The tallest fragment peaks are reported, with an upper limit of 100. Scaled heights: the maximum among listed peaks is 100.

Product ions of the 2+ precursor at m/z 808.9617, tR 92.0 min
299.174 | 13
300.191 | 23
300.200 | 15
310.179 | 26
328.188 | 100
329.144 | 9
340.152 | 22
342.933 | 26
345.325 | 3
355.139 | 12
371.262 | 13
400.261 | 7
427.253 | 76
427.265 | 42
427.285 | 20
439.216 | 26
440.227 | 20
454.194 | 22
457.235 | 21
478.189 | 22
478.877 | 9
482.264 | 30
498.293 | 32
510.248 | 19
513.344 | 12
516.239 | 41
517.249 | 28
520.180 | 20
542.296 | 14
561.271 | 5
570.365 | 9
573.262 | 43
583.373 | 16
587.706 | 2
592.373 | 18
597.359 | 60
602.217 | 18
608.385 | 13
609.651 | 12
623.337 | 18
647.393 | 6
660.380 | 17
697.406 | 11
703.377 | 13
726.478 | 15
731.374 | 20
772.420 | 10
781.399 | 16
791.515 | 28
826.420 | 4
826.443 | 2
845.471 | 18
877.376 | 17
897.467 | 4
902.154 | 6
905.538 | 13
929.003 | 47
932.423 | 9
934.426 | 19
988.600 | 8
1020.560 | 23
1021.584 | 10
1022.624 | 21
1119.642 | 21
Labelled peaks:
791.515  y7
905.538  y8
1020.560  y9
1119.642  y10
328.188  b3
427.253  b4
498.293  b5
597.359  b6
826.420  b8
897.467  b9
310.179  b3-H2O
300.191  a3
329.144  internal VDN
Plausible peptides:
1. [+27.9949]-VSLVAVDNAIFLLSK, 90%
PTMs: formylation on the N-terminus
Calculated monoisotopic mass: 1615.9185 Da
Precursor error: -6.0 ppm
Intensity explained: 32%
Backbone bonds with an ion: 7 of 14
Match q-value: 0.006

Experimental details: Conditions of this sample: extract: PBS wash with protease inhibitors. Digestion protease: trypsin. Instrument used: timsTOF Pro.